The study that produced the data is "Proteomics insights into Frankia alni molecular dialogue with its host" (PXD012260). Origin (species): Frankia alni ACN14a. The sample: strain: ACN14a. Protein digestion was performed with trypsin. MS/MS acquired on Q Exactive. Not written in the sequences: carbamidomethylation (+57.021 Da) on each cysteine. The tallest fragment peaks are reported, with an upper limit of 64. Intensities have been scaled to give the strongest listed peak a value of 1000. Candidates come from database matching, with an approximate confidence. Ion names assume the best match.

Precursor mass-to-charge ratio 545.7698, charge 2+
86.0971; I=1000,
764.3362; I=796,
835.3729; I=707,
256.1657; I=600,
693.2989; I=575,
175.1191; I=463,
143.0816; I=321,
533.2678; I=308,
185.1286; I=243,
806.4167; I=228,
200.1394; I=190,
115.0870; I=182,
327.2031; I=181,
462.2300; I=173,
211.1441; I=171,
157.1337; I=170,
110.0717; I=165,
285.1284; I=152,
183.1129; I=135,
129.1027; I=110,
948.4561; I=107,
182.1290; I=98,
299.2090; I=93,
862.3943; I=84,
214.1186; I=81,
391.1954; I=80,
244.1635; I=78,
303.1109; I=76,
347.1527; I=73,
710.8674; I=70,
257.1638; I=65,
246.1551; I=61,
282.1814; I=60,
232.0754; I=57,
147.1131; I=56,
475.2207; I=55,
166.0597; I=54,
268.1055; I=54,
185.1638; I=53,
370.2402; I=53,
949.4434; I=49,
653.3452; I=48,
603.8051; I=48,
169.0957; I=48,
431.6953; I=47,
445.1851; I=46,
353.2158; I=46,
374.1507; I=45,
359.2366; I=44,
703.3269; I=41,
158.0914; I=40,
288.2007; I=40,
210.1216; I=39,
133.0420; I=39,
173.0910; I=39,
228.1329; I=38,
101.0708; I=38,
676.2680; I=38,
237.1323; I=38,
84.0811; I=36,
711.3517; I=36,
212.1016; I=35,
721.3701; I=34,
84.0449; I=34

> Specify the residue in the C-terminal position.
R (arginine).

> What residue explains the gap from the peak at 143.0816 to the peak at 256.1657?
Gap 113.0841: leucine or isoleucine (L/I), residue mass 113.0841.

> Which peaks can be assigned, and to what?
y(1) +R at 175.1191 | y(3) +TD at 391.1954 | y(4) +A at 462.2300 | y(5) +A at 533.2678 | y(6) +C at 693.2989 | y(6)++ at 347.1527 | y(7) +A at 764.3362 | y(8) +A at 835.3729 | y(9) +L at 948.4561 | b(2) +AA at 143.0816 | b(3) +L at 256.1657 | b(4) +A at 327.2031 | y(1)-NH3 at 158.0914 | y(6)-NH3 at 676.2680 | a(2) at 115.0870 | a(4) at 299.2090 | internal-AL-CO at 157.1337 | internal-AT at 173.0910 | internal-AL at 185.1286 | internal-AC at 232.0754 | internal-AAC at 303.1109 | internal-AACA at 374.1507 | imm. L/I at 86.0971 | imm. C(cam) at 133.0420

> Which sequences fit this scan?
AALAACAATDR [very high, 99%]

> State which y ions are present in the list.
y1, y3, y4, y5, y6, y7, y8 and y9.

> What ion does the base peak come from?
You are looking at imm. L/I at m/z 86.0971, which corresponds to the immonium ion of leucine or isoleucine.